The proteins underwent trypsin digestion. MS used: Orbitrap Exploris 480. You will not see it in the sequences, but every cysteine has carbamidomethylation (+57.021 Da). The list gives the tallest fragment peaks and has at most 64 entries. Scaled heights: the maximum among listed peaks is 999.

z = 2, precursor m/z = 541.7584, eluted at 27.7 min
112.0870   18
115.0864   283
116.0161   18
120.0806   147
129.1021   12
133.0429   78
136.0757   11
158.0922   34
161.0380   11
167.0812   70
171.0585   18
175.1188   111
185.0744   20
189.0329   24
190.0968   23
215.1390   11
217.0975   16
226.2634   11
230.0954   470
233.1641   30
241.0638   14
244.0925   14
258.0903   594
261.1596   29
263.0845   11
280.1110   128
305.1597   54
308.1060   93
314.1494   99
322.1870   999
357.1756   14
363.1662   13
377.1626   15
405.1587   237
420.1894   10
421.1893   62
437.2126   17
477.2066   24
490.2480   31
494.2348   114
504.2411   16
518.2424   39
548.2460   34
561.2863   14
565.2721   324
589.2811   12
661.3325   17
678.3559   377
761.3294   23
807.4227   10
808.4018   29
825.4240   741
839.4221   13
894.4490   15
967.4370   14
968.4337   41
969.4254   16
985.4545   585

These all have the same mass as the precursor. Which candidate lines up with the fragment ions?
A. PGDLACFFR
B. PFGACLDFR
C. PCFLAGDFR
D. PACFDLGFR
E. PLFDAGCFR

C, namely PCFLAGDFR. b and y ion matches: 4 for A, 5 for B, 13 for C, 4 for D and 4 for E.

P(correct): 99%
Labelled peaks: 112.0870 immonium R-NH3, 120.0806 immonium F, 133.0429 immonium C(cam), 158.0922 y1-NH3, 175.1188 y1, 230.0954 a2, 233.1641 internal-FL-CO, 244.0925 internal-AGD, 258.0903 b2, 261.1596 internal-FL, 280.1110 internal-CF-CO, 305.1597 y2-NH3, 308.1060 internal-CF, 322.1870 y2, 357.1756 internal-LAGD, 377.1626 a3, 405.1587 b3, 420.1894 y3-NH3, 421.1893 internal-CFL, 437.2126 y3, 477.2066 y4-NH3, 490.2480 a4, 494.2348 y4, 518.2424 b4, 548.2460 y5-NH3, 561.2863 a5, 565.2721 y5, 589.2811 b5, 661.3325 y6-NH3, 678.3559 y6, 761.3294 b7, 808.4018 y7-NH3, 825.4240 y7, 967.4370 y8-H2O, 968.4337 y8-NH3, 985.4545 y8